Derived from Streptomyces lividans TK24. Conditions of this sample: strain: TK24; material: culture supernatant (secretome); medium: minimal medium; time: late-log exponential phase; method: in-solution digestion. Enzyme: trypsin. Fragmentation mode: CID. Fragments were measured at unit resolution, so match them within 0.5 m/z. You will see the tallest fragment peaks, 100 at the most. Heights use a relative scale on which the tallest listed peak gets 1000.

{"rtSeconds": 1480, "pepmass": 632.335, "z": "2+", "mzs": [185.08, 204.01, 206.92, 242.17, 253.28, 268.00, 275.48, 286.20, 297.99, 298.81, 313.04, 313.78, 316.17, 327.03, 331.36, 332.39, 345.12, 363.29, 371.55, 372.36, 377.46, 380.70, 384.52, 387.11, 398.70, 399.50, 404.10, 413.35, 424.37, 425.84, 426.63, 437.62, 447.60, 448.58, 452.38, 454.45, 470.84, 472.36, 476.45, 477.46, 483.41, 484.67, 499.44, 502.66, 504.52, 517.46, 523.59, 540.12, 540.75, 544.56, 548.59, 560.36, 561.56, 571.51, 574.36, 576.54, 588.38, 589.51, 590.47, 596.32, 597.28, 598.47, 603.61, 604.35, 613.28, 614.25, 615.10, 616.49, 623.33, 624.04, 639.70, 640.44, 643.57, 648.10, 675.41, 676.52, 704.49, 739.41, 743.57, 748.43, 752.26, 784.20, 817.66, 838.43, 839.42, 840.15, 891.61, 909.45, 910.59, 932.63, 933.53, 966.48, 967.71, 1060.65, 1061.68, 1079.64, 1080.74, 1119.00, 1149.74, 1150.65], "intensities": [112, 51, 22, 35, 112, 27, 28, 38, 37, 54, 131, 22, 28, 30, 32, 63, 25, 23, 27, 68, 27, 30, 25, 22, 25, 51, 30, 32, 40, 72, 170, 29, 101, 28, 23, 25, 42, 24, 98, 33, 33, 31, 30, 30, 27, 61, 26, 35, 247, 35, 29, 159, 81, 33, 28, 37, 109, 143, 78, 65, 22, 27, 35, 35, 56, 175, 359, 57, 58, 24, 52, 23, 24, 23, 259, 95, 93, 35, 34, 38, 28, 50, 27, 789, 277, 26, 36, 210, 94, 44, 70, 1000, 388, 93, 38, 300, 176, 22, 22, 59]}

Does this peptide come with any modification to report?
Nope.

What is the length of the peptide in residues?
13 residues.

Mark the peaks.
332.39 → y4
447.60 → y5
560.36 → y6
675.41 → y7
838.43 → y8
909.45 → y9
966.48 → y10
1079.64 → y11
540.75 → y11++
1150.65 → y12
185.08 → b2
426.63 → b5
589.51 → b6
704.49 → b7
817.66 → b8
932.63 → b9
1060.65 → b11
448.58 → y5 isotope
676.52 → y7 isotope
839.42 → y8 isotope
910.59 → y9 isotope
1080.74 → y11 isotope

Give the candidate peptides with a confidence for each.
#1 IAIGAYDLDGAGK (99%)